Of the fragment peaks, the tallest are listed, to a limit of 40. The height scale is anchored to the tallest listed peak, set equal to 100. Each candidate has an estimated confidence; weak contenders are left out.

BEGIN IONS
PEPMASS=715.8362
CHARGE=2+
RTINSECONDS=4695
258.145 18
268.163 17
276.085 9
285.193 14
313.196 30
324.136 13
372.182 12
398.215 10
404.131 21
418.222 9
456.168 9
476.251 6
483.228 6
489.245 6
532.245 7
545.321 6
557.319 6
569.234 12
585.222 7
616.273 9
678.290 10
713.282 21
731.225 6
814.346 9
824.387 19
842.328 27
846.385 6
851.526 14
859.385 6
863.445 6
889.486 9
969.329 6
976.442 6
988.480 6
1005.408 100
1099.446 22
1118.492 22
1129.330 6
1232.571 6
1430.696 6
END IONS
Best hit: GAALIYEYC[Carbamidomethyl]DQK
Confidence in the match: probable, 90%
Close rivals: none
Elemental formula: C63H95N15O21S | Cleavages seen: 4 of 11 | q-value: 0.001 | Residues whose order the peaks leave open: G1-L4, Y8-K12
Identified fragments: 1005.408 [y7+], 842.328 [y6+], 1118.492 [y8+], 713.282 [y5+], 258.145 [y2-NH3+], 372.182 [y3-H2O+], 863.445 [b8-H2O+]

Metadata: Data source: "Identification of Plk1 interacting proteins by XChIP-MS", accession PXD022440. Biological source: Xenopus laevis. The study asks which chromatin-bound and nuclear proteins interact with Polo-like kinase 1 during unperturbed DNA replication in Xenopus egg extracts. Sperm nuclei replicated in extract for 15 or 60 minutes were cross-linked, their chromatin was sheared, and it was immunoprecipitated with anti-Plk1 or pre-immune control serum before shotgun proteomics. The sample was digested using trypsin. The experiment used TripleTOF 4600 as its mass spectrometer.